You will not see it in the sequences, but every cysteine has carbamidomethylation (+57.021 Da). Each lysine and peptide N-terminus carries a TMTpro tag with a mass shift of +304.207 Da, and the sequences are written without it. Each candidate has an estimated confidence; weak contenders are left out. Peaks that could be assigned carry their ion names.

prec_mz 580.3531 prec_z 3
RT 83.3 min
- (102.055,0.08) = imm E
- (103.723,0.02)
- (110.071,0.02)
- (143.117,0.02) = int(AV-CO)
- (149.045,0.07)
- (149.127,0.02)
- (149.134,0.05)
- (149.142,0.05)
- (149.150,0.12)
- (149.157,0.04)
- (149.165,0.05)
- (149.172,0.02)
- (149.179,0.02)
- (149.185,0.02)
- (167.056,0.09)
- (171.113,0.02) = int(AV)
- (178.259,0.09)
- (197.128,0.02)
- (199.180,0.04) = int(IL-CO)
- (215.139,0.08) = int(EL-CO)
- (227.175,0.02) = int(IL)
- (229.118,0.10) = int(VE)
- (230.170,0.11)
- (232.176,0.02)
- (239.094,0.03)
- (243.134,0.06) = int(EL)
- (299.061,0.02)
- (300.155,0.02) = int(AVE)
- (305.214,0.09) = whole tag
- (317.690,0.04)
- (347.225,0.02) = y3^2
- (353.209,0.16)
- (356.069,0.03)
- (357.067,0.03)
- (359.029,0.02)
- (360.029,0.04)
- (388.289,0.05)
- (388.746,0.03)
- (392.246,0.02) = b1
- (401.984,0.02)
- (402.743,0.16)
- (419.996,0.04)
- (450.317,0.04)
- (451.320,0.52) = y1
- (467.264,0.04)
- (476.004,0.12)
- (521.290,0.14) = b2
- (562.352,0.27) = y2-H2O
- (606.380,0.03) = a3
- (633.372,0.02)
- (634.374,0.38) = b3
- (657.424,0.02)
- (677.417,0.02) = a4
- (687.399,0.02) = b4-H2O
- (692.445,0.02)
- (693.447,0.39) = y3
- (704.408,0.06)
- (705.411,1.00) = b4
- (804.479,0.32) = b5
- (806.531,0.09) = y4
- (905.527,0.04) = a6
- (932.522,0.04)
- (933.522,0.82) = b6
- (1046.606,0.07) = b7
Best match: SELAVEILEK (0.99)
Modified residues: only the fixed ones; Chemical formula: C66[13C]14H137N13[15N]4O24; Calculated monoisotopic mass: 1738.0373 Da; Bonds covered: 8 of 9; From protein: Myomesin-1 (Myom1, Q62234); Position in protein: 1230-1239; Species: Mus musculus

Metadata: The sample analysed here came from Mus musculus. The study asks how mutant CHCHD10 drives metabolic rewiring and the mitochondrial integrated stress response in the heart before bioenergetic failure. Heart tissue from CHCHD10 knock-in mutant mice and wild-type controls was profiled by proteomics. Experimental condition: material: heart. The proteins were cleaved with trypsin. Instrument and fragmentation method: Orbitrap Fusion Lumos, HCD.